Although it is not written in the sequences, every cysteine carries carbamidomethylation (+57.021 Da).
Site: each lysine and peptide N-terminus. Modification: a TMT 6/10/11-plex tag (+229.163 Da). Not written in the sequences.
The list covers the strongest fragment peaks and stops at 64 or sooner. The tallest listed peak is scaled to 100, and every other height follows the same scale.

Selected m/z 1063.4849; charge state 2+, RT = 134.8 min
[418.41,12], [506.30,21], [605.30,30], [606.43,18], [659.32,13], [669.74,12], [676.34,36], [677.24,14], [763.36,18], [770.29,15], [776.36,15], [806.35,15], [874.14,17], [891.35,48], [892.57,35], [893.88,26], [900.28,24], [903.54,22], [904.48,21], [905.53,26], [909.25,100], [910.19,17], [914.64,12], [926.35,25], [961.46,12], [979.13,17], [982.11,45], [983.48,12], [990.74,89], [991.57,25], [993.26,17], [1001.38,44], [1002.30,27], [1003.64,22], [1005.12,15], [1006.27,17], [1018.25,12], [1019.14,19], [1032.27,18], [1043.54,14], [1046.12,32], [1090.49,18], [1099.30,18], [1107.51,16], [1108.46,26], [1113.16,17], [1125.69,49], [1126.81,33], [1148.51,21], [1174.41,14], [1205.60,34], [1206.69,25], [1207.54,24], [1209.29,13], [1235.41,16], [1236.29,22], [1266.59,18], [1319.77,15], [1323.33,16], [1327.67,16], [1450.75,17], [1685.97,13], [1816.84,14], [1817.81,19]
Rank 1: LYVASGASFSDDDQMYGA (confident, 99%)
Mods: only the fixed ones
Formula: C90[13C]4H137N20[15N]O33S
Theoretical neutral mass: 2124.9513 Da
Mass error: +1.9 ppm
Explained intensity: 28%
Bonds covered: 9 of 17
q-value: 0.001
Protein: Phospholipase B-like (PAPYR_2975, A0ABQ8UNI6)
Position in protein: 59-76
Peptide ends: one end was not made by the enzyme
Residues whose order the peaks leave open: L1-Y2, G6-A7, S10-D11, D12-M15, Y16-A18
Peak annotations: 1001.38 -> y9 | 1148.51 -> y10 | 1235.41 -> y11 | 506.30 -> b2 | 605.30 -> b3 | 676.34 -> b4 | 763.36 -> b5 | 891.35 -> b7 | 1125.69 -> b9 | 1327.67 -> b11 | 1816.84 -> b15 | 1107.51 -> b9-H2O | 677.24 -> b4 M+1 | 1002.30 -> y9 M+1 | 1126.81 -> b9 M+1 | 1817.81 -> b15 M+1

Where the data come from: Organism(s): Paratrimastix pyriformis. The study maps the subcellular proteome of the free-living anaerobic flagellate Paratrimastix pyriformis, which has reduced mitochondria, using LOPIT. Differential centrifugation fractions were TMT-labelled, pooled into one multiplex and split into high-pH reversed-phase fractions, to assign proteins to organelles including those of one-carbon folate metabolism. Conditions of this sample: material: cells; tmt channels: differential centrifugation subcellular fractions (LOPIT). enzyme=trypsin. Setup: Orbitrap Fusion, CID. Fragment tolerance: 0.5 m/z.